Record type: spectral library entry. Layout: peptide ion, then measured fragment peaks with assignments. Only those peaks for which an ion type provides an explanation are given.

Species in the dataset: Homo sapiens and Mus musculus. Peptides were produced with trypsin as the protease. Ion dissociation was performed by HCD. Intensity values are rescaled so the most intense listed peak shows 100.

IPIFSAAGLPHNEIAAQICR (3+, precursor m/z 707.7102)
#1 110.071=21.9 imm(H)
#2 120.081=88.5 imm(F)
#3 175.119=27.7 y1
#4 183.149=95.1 a2
#5 211.144=72.9 b2
#6 577.791=16.9 y10++
#7 617.802=15.6 y11-NH3++
#8 626.315=74.1 y11++
#9 661.342=24.1 y6
#10 670.019=23.1 y19+++
#11 711.366=14.2 y13++
#12 746.890=25.3 y14++
#13 757.423=11.6 b8
#14 774.419=13.8 y7
#15 782.409=18.3 y15++
#16 825.920=38.9 y16++
#17 890.462=10.9 y17-H2O++
#18 899.457=100.0 y17++
#19 903.469=20.4 y8
#20 956.013=27.7 y18++
#21 1004.512=13.2 y19++
#22 1017.517=27.9 y9
#23 1154.556=11.3 y10
#24 1251.623=89.7 y11
ID confidence: 99%

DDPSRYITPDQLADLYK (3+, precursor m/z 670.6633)
#1 129.102=27.3 y1-H2O
#2 130.086=15.5 y1-NH3
#3 136.075=39.8 imm(Y)
#4 147.113=31.4 y1
#5 203.066=33.1 a2
#6 213.087=30.1 DP internal
#7 231.061=38.4 b2
#8 300.155=13.7 LAD internal
#9 310.176=27.1 y2
#10 341.146=25.5 PDQ internal
#11 423.260=19.6 y3
#12 474.723=15.0 b8++
#13 523.262=16.4 y9-NH3++
#14 531.776=69.2 y9++
#15 538.289=19.6 y4
#16 609.324=48.7 y5
#17 617.339=24.4 PSRYI internal
#18 640.298=20.6 PDQLAD internal
#19 718.388=47.2 PSRYIT internal
#20 722.409=41.9 y6
#21 734.309=41.3 b6
#22 819.402=18.0 a7
#23 833.434=34.6 y7-NH3
#24 847.394=50.4 b7
#25 850.467=32.4 y7
#26 890.471=47.1 y15++
#27 948.443=77.0 b8
#28 965.496=43.1 y8
#29 1062.545=100.0 y9
#30 1163.593=15.2 y10
ID confidence: 99%

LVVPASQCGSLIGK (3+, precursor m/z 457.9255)
#1 129.102=59.6 y1-H2O
#2 130.086=35.9 y1-NH3
#3 147.113=69.4 y1
#4 185.165=100.0 a2
#5 204.134=63.6 y2
#6 213.160=98.4 b2
#7 312.228=24.7 b3
#8 317.218=33.1 y3
#9 574.356=37.1 y6
#10 677.364=69.6 y7
#11 788.398=26.7 y8-NH3
ID confidence: 99%